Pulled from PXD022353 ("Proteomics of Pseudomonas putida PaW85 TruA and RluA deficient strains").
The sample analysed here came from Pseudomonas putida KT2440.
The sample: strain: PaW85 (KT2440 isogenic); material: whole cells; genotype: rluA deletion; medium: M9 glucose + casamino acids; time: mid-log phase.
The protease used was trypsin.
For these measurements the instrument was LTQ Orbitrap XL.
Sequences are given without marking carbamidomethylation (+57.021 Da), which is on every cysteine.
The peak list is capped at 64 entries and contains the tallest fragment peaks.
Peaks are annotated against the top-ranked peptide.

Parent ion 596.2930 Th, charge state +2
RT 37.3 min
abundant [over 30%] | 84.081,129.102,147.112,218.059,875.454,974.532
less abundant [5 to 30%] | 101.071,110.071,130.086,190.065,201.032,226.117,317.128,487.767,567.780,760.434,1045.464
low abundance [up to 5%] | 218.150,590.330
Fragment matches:
147.112 y1
218.150 y2
590.330 y5
760.434 y7
875.454 y8
974.532 y9
487.767 y9^2+
567.780 y10^2+
218.059 b2
317.128 b3
1045.464 b10
129.102 y1-H2O
130.086 y1-NH3
190.065 a2
84.081 imm. K-NH3
Putative peptide: GCVDAVRESAK
Match probability: 0.99
Could also be: nothing close
Mods: only the fixed ones
Theoretical neutral mass: 1190.5714 Da
Share of listed intensity explained: 88%
Backbone bonds with an ion: 7 of 10
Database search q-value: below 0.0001
Protein match: N-carbamoyl-beta-alanine amidohydrolase/allantoine amidohydrolase 2 (hyuC, Q88FQ3)
Position in protein: 342-352
Taxon: Pseudomonas putida
Observed mass: 1190.571 Da
Order not shown by the fragments: A5-V6, R7-S9